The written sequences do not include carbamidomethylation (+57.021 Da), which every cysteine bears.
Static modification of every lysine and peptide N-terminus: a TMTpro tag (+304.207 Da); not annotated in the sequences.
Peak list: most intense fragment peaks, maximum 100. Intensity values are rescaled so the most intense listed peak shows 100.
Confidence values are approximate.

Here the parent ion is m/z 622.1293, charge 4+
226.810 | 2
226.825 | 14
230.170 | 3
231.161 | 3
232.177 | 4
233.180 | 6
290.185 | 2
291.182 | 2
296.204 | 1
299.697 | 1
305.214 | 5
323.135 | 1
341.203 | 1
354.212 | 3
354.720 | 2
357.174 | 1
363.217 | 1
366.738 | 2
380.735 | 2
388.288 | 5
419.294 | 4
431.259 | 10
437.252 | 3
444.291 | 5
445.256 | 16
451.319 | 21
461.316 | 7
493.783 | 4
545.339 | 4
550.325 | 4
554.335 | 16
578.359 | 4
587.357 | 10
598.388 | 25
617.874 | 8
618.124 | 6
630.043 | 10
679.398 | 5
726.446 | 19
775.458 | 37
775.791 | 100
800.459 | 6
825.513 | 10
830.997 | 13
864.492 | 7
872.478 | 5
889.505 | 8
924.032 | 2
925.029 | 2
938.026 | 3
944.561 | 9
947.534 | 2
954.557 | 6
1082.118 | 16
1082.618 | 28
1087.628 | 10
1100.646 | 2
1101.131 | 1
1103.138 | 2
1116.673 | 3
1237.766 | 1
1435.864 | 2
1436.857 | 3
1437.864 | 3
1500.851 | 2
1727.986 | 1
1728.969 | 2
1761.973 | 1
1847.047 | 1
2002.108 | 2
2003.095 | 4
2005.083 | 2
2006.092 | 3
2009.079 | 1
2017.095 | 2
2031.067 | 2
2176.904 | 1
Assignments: y1 +K (451.319), y2 +F (598.388), y2²⁺ (299.697), y3 +Q (726.446), y4 +V (825.513), y5 +E (954.557), b1 +R (461.316), b1²⁺ (231.161), b4²⁺ +PTT (380.735), b5 +E (889.505), b5²⁺ (445.256), b6²⁺ +P (493.783), b7²⁺ +L (550.325), b9²⁺ +KE (830.997), b9³⁺ (554.335), b10³⁺ +V (587.357), b11²⁺ +Q (944.561), b11³⁺ (630.043), y2-NH3²⁺ (291.182), b5-NH3 (872.478), b7-NH3 (1082.618), precursor-NH3⁴⁺ (617.874), internal-EVQ (357.174), tag ion (305.214), precursor-NH3⁴⁺ M+1 (618.124)
Matches:
  RPTTEPLKEVQFK | 0.99
Formula: C95[13C]21H192N22[15N]6O30
Theoretical neutral mass: 2484.4886 Da
Precursor mass error: -0.2 ppm
Explained intensity: 44%
Bonds covered: 10 of 12
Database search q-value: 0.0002

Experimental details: The peptides result from digestion with trypsin. Instrument for these spectra: Orbitrap Fusion Lumos.